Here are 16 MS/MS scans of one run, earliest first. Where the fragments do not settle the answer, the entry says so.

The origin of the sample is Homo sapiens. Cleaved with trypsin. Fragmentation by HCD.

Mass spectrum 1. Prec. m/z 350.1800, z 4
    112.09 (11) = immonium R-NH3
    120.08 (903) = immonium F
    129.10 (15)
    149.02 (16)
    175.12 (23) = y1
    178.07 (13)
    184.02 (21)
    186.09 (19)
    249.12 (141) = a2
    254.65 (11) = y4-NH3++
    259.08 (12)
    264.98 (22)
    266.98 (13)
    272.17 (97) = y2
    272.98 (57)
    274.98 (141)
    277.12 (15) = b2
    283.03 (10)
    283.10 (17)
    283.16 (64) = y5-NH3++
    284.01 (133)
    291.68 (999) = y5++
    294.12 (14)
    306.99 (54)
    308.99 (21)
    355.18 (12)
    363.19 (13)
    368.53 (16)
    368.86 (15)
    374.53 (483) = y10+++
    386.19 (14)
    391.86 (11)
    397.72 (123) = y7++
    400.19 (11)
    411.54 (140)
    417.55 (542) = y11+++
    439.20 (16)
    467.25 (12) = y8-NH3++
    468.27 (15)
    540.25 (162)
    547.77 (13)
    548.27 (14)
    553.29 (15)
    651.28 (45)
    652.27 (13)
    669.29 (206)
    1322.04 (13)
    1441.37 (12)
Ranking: {"FEGNRPDGPRPR": "very strong"}
Theoretical neutral mass: 1396.6960 Da; Matched intensity: 72%; Bond coverage: 6 of 11; Protein match: YLP motif-containing protein 1 (YLPM1, P49750); Organism: Homo sapiens

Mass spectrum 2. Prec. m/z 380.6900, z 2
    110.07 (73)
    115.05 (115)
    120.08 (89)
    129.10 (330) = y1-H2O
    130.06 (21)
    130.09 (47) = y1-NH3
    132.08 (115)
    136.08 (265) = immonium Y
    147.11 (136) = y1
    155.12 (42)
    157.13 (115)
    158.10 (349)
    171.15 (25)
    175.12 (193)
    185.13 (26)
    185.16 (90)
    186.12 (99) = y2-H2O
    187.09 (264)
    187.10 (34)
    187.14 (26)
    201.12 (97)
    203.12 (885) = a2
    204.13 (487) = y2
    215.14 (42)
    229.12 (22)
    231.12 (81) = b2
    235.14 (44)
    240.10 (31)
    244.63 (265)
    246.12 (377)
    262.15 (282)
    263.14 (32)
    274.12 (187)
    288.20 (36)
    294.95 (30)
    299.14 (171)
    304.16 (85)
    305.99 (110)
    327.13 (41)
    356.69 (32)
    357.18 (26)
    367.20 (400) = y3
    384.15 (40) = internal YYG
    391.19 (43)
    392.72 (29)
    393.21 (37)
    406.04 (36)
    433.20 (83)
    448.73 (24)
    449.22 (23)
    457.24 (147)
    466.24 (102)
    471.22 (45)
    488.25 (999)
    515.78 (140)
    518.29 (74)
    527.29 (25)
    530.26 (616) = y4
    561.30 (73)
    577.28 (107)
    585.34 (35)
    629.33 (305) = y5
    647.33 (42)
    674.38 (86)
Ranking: {"MVYYGK": "strong"}
Theoretical neutral mass: 759.3625 Da; Matched intensity: 40%; Bond coverage: 5 of 5; Protein match: Polynucleotide 5'-hydroxyl-kinase NOL9 (NOL9, Q5SY16); Organism: Homo sapiens

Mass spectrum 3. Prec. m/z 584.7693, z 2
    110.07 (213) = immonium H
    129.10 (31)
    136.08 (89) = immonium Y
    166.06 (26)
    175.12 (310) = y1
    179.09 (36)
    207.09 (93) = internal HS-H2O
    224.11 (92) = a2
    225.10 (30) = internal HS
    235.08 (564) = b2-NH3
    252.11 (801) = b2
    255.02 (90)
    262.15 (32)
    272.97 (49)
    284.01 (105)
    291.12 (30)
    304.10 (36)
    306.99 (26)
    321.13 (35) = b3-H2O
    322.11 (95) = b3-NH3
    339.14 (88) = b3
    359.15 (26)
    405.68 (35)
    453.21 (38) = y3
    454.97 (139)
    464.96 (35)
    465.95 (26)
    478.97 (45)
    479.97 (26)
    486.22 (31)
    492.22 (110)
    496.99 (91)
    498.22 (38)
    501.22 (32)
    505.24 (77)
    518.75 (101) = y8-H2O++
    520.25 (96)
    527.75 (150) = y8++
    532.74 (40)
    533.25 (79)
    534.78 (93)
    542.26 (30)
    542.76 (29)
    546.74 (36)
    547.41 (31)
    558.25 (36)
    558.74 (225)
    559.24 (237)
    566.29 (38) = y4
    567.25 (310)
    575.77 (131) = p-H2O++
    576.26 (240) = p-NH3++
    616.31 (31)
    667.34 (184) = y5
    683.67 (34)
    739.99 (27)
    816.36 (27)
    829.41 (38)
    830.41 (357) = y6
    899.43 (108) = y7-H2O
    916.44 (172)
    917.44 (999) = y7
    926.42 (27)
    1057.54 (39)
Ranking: {"NHSYTLYN(+0.98)R": "very strong"}
Theoretical neutral mass: 1167.5309 Da; Matched intensity: 63%; Bond coverage: 7 of 8; Protein match: Melanoma-associated antigen E1 (MAGEE1, Q9HCI5); Organism: Homo sapiens

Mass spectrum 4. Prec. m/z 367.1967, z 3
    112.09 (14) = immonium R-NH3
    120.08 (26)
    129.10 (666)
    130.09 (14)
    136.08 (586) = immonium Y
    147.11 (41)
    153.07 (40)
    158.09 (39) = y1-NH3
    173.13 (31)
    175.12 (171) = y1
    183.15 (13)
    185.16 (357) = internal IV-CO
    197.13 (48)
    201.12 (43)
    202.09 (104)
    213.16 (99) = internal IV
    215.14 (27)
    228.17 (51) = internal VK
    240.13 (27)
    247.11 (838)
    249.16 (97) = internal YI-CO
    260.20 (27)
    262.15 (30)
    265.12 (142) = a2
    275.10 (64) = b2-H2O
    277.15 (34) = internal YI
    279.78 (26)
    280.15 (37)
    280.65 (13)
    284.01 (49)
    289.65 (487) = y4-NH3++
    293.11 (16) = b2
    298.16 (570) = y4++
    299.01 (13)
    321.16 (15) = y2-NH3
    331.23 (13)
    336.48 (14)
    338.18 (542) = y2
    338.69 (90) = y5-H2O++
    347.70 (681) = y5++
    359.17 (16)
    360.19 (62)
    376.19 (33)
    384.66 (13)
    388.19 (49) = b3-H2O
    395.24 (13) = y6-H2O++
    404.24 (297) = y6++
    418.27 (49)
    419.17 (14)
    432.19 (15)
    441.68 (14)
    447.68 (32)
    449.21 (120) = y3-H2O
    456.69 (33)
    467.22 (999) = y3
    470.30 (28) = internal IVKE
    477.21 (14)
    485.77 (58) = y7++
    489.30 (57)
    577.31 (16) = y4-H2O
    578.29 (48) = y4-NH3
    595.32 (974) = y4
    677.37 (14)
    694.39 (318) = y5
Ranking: {"EYIVKEYR": "very strong"}
Theoretical neutral mass: 1098.5710 Da; Matched intensity: 74%; Bond coverage: 7 of 7; Protein match: Melanoma-associated antigen E1 (MAGEE1, Q9HCI5); Organism: Homo sapiens

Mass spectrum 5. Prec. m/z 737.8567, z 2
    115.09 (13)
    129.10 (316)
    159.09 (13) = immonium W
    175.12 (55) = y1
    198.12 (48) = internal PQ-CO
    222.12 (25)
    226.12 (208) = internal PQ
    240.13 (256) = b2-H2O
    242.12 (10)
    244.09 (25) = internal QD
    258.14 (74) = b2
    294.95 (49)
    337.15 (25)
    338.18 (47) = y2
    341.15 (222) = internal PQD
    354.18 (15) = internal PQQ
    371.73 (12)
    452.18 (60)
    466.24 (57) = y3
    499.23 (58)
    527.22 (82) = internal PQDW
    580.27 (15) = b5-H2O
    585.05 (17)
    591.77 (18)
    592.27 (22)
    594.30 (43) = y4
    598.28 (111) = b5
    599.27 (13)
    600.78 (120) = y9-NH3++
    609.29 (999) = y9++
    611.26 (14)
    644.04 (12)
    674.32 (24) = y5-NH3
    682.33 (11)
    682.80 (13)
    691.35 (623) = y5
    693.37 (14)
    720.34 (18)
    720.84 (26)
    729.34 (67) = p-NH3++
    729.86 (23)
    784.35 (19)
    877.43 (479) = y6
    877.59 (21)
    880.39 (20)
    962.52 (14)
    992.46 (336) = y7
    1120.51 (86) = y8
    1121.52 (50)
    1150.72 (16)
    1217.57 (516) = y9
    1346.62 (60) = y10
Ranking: {"KEPQDWPQQYR": "very strong"}
Theoretical neutral mass: 1473.7001 Da; Matched intensity: 83%; Bond coverage: 10 of 10; Protein match: Melanoma-associated antigen E1 (MAGEE1, Q9HCI5); Organism: Homo sapiens

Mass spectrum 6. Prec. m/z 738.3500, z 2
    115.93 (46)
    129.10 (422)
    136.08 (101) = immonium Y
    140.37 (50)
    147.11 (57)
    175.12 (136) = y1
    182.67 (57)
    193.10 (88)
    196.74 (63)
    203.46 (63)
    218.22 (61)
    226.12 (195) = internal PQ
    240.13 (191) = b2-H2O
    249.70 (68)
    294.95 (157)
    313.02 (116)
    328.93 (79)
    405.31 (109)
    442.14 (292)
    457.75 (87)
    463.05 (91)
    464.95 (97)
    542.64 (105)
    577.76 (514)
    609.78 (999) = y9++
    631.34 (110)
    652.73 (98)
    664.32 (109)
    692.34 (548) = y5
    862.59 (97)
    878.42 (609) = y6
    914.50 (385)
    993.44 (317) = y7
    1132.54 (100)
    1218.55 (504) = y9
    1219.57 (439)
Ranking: {"KEPQDWPQ(+0.98)QYR": "weak", "KEPQDWPQQ(+0.98)YR": "weak"}
Protein match: Melanoma-associated antigen E1 (MAGEE1, Q9HCI5); Organism: Homo sapiens

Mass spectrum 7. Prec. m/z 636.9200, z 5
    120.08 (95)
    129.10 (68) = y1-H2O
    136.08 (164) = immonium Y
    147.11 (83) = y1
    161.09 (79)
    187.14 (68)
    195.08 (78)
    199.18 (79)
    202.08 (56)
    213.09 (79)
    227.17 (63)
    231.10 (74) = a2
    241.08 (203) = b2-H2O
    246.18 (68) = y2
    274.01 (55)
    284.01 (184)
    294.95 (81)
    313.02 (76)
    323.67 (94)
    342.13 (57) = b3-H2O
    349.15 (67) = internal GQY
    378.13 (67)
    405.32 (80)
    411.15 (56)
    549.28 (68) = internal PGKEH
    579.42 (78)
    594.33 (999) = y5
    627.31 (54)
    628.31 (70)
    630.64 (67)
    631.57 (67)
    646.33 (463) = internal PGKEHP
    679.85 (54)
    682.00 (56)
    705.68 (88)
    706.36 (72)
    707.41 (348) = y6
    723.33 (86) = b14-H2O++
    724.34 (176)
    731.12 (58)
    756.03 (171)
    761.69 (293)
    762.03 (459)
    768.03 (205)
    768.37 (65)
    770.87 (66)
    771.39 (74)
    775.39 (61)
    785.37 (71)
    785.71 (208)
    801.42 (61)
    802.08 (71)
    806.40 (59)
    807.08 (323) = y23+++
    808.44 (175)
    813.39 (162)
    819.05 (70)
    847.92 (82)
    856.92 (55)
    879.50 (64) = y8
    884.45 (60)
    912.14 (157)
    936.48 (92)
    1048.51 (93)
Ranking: {"EETSSNLPGKEHPGRPPSSPTDATIGQYVK with an M+1 precursor": "weak"}

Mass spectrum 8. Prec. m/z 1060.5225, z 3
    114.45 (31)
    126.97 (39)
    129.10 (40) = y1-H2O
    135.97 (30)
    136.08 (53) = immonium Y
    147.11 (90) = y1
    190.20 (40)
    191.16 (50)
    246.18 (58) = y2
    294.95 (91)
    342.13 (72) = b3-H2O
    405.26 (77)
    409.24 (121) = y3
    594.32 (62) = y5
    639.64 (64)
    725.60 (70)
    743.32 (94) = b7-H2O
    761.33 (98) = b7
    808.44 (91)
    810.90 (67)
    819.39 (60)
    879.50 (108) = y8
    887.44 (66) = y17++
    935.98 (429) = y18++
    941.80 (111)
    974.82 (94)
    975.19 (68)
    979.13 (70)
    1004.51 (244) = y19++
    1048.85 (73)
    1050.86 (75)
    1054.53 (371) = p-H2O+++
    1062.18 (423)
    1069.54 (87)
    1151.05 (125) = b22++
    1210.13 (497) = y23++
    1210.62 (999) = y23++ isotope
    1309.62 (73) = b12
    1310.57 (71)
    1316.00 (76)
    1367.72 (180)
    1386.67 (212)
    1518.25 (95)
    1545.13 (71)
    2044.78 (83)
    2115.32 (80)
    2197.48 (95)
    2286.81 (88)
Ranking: {"EETSSNLPGKEHPGRPPSSPTDATIGQYVK": "strong"}
Theoretical neutral mass: 3178.5531 Da; Matched intensity: 57%; Bond coverage: 9 of 29; Protein match: KN motif and ankyrin repeat domain-containing protein 4 (KANK4, Q5T7N3); Organism: Homo sapiens

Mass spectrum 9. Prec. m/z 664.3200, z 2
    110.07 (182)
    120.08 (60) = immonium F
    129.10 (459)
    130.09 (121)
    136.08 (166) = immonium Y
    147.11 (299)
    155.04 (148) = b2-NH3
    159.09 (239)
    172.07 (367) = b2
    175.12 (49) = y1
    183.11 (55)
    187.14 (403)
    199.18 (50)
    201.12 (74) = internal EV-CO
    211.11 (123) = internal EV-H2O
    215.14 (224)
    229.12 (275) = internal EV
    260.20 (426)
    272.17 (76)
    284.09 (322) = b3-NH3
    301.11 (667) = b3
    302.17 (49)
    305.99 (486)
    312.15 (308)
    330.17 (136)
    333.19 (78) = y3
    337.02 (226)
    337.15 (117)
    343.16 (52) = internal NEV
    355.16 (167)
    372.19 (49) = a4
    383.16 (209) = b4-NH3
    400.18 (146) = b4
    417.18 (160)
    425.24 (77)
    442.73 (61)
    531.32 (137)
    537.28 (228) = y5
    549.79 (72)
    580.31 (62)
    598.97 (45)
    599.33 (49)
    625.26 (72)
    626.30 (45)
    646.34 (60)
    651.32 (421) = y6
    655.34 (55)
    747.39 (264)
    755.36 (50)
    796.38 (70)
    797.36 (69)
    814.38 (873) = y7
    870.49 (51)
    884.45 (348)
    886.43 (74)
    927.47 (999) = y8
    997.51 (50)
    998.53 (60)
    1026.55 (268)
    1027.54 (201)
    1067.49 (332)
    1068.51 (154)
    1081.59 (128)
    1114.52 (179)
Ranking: {"GNEVLYNGFTGR with an M+1 precursor": "strong"}
Theoretical neutral mass: 1325.6364 Da; Matched intensity: 42%; Bond coverage: 8 of 11; Protein match: DNA-directed RNA polymerase II subunit RPB2 (POLR2B, P30876); Organism: Homo sapiens

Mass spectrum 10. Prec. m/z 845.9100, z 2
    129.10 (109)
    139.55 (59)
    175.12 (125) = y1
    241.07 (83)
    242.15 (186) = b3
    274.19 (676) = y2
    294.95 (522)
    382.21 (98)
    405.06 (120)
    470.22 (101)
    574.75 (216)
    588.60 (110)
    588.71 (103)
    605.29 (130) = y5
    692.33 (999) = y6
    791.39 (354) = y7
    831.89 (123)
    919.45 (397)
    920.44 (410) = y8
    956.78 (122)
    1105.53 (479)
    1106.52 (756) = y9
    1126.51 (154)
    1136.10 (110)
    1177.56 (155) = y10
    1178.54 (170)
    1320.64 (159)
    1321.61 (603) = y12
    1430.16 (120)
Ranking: {"GALQGSAWQ(+0.98)VSSEDVR": "strong"}
Theoretical neutral mass: 1689.7958 Da; Matched intensity: 57%; Bond coverage: 10 of 15; Protein match: Ribosomal biogenesis protein LAS1L (LAS1L, Q9Y4W2); Organism: Homo sapiens

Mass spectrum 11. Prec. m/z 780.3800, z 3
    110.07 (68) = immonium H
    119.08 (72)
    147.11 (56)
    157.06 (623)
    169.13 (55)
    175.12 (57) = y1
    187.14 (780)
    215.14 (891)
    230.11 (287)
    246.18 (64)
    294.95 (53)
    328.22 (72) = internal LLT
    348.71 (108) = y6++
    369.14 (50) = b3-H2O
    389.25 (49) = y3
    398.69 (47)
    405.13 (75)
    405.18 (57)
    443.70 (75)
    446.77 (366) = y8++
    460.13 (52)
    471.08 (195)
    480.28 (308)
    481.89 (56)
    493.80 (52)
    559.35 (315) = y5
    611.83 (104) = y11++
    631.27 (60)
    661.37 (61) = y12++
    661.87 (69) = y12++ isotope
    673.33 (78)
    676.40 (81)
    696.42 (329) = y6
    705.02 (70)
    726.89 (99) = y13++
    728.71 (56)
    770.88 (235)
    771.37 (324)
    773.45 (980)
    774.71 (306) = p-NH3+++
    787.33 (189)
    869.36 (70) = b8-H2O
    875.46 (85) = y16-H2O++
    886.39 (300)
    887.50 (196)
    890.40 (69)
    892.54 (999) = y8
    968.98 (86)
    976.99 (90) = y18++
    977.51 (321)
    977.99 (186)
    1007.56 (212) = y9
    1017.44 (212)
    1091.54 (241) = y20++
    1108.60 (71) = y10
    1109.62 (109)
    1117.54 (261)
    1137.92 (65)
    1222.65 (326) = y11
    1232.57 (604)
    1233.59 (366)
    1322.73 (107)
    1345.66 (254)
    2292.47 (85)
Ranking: {"(+42.01)-DTQGQTDVMVNTDPVHGLLTR": "very strong"}
Theoretical neutral mass: 2338.1223 Da; Matched intensity: 31%; Bond coverage: 12 of 20; Protein match: KN motif and ankyrin repeat domain-containing protein 4 (KANK4, Q5T7N3); Organism: Homo sapiens

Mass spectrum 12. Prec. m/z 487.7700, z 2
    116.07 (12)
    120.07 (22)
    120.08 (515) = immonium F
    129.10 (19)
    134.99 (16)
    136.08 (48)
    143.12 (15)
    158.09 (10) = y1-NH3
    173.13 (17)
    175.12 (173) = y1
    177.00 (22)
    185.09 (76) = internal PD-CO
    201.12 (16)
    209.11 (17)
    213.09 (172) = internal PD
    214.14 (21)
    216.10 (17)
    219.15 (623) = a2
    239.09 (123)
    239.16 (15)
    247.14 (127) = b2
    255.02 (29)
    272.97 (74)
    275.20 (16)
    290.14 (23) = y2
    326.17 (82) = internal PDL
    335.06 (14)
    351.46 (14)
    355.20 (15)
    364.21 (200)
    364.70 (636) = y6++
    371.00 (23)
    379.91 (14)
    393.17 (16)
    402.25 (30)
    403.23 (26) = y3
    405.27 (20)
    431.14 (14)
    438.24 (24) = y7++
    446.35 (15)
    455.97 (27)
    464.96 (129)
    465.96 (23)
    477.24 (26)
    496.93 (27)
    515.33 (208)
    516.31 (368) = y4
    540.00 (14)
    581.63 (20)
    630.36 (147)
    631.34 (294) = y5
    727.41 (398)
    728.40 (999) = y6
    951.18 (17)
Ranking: {"VFPDLLN(+0.98)R": "very strong"}
Theoretical neutral mass: 973.5233 Da; Matched intensity: 68%; Bond coverage: 7 of 7; Protein match: Melanoma-associated antigen E1 (MAGEE1, Q9HCI5); Organism: Homo sapiens

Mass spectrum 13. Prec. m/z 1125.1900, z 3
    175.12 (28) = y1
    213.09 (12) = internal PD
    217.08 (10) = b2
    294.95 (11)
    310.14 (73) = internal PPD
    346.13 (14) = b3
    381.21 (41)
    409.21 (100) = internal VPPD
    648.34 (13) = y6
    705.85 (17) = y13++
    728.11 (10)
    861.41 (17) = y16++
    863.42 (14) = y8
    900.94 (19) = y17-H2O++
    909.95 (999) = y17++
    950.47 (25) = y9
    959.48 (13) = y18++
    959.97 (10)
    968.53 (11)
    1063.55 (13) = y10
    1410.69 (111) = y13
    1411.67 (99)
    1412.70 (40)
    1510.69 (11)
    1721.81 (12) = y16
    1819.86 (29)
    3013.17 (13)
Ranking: {"SEEYSVTNTDETVVPPDVPSYLSSQGTLSDR with an M+1 precursor": "strong"}
Theoretical neutral mass: 3371.5529 Da; Matched intensity: 84%; Bond coverage: 11 of 30; Protein match: Leucine-rich repeats and immunoglobulin-like domains protein 1 (LRIG1, Q96JA1); Organism: Homo sapiens

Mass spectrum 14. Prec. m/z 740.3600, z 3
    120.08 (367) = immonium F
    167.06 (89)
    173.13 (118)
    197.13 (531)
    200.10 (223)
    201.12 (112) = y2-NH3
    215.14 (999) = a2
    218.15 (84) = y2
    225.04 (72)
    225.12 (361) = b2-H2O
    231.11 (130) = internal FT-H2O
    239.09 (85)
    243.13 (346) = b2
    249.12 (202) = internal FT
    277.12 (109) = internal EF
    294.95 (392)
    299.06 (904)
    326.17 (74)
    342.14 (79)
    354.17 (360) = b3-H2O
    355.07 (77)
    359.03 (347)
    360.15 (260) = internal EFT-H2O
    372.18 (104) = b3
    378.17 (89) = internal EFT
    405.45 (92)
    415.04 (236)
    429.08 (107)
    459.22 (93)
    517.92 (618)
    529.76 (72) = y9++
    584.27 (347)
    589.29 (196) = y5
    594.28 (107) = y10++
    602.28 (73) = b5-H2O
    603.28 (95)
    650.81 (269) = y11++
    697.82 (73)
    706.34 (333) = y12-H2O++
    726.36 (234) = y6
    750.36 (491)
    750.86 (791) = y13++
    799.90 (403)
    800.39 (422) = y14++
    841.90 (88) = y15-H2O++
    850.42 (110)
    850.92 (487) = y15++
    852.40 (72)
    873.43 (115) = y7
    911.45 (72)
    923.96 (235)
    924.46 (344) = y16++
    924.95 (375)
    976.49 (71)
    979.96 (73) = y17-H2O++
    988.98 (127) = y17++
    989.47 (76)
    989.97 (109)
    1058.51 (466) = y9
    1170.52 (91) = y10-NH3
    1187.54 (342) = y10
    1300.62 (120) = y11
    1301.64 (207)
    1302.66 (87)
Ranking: {"ELEFTVAQ(+0.98)LEGQFHQENAK": "moderate", "ELEFTVAQLEGQFHQENAK with an M+1 precursor": "very weak"}
Protein match: KN motif and ankyrin repeat domain-containing protein 4 (KANK4, Q5T7N3); Organism: Homo sapiens

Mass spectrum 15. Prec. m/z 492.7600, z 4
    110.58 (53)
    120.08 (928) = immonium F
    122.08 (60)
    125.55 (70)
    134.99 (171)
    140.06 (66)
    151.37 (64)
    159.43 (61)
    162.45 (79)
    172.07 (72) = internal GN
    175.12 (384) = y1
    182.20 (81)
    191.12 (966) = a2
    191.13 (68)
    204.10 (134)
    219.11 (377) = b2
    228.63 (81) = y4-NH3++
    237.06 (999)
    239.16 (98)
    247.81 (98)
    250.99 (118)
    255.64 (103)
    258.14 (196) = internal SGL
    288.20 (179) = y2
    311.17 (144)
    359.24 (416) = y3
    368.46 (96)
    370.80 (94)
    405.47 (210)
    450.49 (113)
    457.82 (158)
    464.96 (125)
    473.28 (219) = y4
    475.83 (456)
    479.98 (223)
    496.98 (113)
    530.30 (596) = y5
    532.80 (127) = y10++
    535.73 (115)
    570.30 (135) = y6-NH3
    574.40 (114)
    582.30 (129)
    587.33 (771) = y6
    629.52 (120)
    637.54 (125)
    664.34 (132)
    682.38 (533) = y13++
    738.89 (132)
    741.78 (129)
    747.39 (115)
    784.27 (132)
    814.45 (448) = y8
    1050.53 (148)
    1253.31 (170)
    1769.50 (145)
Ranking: {"AFSGLEGLEHLNLGGNAIR": "very strong"}
Theoretical neutral mass: 1967.0225 Da; Matched intensity: 53%; Bond coverage: 10 of 18; Protein match: Leucine-rich repeats and immunoglobulin-like domains protein 1 (LRIG1, Q96JA1); Organism: Homo sapiens

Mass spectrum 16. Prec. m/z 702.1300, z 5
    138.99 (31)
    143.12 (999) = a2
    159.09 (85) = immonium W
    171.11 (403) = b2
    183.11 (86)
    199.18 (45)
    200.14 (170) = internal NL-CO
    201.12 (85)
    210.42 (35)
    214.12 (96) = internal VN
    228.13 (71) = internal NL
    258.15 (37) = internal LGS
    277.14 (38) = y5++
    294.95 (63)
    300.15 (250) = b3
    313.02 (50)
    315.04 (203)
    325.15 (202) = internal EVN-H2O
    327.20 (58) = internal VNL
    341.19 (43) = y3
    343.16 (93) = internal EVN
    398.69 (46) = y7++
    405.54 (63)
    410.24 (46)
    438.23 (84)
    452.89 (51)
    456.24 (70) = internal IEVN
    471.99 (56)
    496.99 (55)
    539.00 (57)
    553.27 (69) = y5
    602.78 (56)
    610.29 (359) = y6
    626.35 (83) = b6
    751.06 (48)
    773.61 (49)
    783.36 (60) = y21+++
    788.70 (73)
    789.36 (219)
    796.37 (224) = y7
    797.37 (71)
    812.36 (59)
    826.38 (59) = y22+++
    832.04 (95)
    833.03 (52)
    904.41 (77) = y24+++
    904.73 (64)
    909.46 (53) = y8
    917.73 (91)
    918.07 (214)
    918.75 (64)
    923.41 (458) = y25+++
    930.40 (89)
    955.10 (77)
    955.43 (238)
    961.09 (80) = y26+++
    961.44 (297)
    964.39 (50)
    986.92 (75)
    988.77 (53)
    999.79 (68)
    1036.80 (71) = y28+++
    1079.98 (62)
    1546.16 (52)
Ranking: {"GIEVNLLGSM(+15.99)ESESWGHRGEENGLLWGPDGHK": "strong"}
Theoretical neutral mass: 3505.6321 Da; Matched intensity: 57%; Bond coverage: 13 of 31; Protein match: KN motif and ankyrin repeat domain-containing protein 4 (KANK4, Q5T7N3); Organism: Homo sapiens